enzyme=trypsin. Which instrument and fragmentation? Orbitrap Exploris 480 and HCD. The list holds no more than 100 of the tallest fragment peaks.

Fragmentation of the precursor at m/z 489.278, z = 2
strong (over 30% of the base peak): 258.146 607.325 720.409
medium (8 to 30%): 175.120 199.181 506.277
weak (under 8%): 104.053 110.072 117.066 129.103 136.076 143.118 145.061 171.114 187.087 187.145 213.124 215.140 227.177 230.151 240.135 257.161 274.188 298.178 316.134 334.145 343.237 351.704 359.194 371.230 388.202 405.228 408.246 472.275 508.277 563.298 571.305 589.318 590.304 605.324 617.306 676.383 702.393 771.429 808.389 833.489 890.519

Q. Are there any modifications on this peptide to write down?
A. Nope.

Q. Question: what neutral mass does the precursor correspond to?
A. That works out to 976.541 Da: (m/z − 1.00728) × 2.

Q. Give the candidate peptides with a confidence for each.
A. SGLITTMVR
Reliability: 99%

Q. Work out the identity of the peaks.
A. {"175.12": "y1", "274.19": "y2", "405.23": "y3", "506.28": "y4", "607.33": "y5", "720.41": "y6", "833.49": "y7", "890.52": "y8", "145.06": "b2", "258.15": "b3", "371.23": "b4", "472.28": "b5", "257.16": "y2-17", "388.20": "y3-17", "589.32": "y5-18", "590.30": "y5-17", "702.39": "y6-18", "351.70": "y6-18(2+)", "408.25": "y7-18(2+)", "240.14": "b3-18", "117.07": "a2", "230.15": "a3", "343.24": "a4", "143.12": "internal-GL-28", "171.11": "internal-GL", "187.15": "internal-IT-28", "199.18": "internal-LI-28", "215.14": "internal-IT", "227.18": "internal-LI", "316.13": "internal-TTM-18", "334.15": "internal-TTM", "104.05": "M immonium"}